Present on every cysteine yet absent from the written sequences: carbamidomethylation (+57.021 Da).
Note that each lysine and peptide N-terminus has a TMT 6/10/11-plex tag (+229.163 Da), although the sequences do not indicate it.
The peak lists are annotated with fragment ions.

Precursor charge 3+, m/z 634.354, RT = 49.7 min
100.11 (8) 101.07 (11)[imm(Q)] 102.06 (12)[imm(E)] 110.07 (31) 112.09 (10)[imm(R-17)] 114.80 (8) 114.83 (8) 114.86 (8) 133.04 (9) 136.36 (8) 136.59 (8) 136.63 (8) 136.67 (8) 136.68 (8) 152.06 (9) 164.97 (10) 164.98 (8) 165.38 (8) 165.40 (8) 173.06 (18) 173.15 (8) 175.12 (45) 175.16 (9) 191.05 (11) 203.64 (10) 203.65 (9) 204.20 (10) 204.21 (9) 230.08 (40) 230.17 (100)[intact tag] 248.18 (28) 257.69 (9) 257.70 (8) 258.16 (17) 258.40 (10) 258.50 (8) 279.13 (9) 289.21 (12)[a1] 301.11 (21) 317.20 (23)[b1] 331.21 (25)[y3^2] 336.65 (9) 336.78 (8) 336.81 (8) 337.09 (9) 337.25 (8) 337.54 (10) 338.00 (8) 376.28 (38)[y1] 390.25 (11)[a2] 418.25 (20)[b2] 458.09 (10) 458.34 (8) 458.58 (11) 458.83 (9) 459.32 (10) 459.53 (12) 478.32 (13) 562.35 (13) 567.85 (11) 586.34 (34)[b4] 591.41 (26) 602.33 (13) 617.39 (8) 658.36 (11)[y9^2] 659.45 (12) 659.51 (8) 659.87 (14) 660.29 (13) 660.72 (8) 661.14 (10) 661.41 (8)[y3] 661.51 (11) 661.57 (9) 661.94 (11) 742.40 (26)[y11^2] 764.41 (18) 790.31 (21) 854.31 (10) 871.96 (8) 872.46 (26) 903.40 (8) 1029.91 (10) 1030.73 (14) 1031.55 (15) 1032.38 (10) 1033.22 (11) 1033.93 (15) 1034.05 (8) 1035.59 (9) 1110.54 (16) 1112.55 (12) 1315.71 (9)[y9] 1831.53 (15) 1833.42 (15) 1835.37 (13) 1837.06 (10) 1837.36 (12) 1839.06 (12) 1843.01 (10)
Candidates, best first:
1. STPAPVNQTDREK (90%)
Modified residues: only the fixed ones
Formula: C75[13C]8H139N21[15N]2O27
Matched intensity: 25%
Bonds covered: 5 of 12
From protein: Neuron navigator 1 (Nav1, Q8CH77)
Residues: 728-740
Protein's organism: Mus musculus

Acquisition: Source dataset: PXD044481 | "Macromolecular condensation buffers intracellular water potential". The sample originates from Mus musculus. Sample conditions: material: primary lung fibroblasts; tmt channels: control, hypoosmotic, hyperosmotic, low temperature, high temperature (duplicates) mixed in one run. The protein sample was treated with trypsin for digestion. Instrument: Q Exactive (fragmentation by HCD).